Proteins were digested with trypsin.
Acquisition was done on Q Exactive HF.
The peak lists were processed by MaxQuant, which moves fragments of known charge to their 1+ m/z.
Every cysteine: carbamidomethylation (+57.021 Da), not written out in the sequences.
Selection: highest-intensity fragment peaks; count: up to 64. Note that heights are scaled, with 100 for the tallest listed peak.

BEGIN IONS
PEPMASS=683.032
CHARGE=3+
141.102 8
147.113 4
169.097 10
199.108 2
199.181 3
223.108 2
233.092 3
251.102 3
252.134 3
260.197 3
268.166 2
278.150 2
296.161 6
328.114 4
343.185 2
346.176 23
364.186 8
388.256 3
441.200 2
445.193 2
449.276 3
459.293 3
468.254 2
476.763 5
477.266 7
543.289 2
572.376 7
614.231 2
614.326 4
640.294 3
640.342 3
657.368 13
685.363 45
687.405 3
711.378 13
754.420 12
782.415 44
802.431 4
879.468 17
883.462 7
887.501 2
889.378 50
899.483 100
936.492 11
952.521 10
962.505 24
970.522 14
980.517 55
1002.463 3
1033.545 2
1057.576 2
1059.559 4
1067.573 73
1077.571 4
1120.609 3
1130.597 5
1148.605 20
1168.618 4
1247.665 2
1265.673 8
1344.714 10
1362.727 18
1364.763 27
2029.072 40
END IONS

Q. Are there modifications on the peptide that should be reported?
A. No, there is none to report.

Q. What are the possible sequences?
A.
1) KREEAAPPTPAPDDLAQLK: 99%

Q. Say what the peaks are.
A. 147.113 (y1) | 260.197 (y2) | 388.256 (y3) | 459.293 (y4) | 572.376 (y5) | 687.405 (y6) | 802.431 (y7) | 899.483 (y8) | 970.522 (y9) | 1067.573 (y10) | 1168.618 (y11) | 1265.673 (y12) | 1362.727 (y13) | 543.289 (b4) | 614.326 (b5) | 685.363 (b6) | 343.185 (b6++) | 782.415 (b7) | 879.468 (b8) | 980.517 (b9) | 1077.571 (b10) | 1148.605 (b11) | 476.763 (y9-H2O++) | 1247.665 (y12-H2O) | 1344.714 (y13-H2O) | 962.505 (b9-H2O) | 1059.559 (b10-H2O) | 1130.597 (b11-H2O) | 657.368 (a6) | 754.420 (a7) | 952.521 (a9) | 1120.609 (a11) | 141.102 (AP-CO internal) | 169.097 (AP internal) | 199.108 (PT internal) | 278.150 (PPT-H2O internal) | 296.161 (PPT internal) | 328.114 (PDD internal) | 441.200 (PDDL internal) | 640.294 (PDDLAQ internal)

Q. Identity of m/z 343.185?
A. At m/z 343.185: b6++, corresponding to the first 6 residues (KREEAA), charge 2+.

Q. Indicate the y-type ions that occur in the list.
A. y1, y2, y3, y4, y5, y6, y7, y8, y9, y10, y11, y12 and y13.